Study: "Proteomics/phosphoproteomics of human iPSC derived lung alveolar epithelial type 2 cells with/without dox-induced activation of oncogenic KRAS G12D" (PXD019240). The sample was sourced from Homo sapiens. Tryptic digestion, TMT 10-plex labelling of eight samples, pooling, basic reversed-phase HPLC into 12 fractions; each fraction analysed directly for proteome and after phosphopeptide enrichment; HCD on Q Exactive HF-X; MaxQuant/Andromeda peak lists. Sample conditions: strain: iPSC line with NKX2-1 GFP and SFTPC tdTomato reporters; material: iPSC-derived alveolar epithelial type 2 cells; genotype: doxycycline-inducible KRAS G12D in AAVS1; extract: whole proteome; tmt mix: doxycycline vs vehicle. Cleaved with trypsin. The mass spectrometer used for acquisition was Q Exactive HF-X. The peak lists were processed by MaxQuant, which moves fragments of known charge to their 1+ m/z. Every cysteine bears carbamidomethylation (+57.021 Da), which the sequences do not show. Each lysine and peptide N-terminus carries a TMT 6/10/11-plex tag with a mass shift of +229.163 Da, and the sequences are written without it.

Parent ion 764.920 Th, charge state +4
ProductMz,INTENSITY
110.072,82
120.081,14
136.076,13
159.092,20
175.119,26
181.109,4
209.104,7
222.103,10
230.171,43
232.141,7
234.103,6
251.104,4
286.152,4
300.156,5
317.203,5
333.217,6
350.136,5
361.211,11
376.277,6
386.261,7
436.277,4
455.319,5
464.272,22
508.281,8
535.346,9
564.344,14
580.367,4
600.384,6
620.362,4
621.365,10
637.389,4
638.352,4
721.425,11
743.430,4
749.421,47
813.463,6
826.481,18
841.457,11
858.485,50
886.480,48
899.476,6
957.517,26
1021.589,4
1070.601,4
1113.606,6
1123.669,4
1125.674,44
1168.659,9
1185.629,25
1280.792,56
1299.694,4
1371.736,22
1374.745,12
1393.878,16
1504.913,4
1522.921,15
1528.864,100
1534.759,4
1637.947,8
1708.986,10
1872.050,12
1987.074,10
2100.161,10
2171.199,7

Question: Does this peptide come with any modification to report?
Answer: Negative.

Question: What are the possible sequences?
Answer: {"SFVWHALDYADELPKPEQLAIR": "near certain"}

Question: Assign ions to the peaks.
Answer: 110.072 (imm(H)); 120.081 (imm(F)); 136.076 (imm(Y)); 159.092 (imm(W)); 175.119 (y1+); 181.109 (internal HA-CO); 209.104 (internal HA); 230.171 (cleaved tag); 300.156 (internal ALD); 317.203 (b1+); 350.136 (internal DYA); 436.277 (a2+); 455.319 (internal PK); 464.272 (b2+); 535.346 (a3+); 600.384 (y5+); 721.425 (a4+); 749.421 (b4+); 826.481 (y7+); 858.485 (a5+); 886.480 (b5+); 957.517 (b6+); 1070.601 (b7+); 1185.629 (b8+); 1280.792 (y9+); 1393.878 (y10+); 1504.913 (y11-H2O+); 1522.921 (y11+); 1534.759 (b11+); 1637.947 (y12+); 1708.986 (y13+); 1872.050 (y14+); 1987.074 (y15+); 2100.161 (y16+); 2171.199 (y17+)

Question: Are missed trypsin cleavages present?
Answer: Missed cleavages: none.

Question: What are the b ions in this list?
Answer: b1, b2, b4, b5, b6, b7, b8 and b11.

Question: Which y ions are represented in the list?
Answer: y1, y5, y7, y9, y10, y11, y12, y13, y14, y15, y16 and y17.

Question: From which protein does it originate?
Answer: E3 SUMO-protein ligase RanBP2 (RANBP2, P49792), residues 1263 to 1284.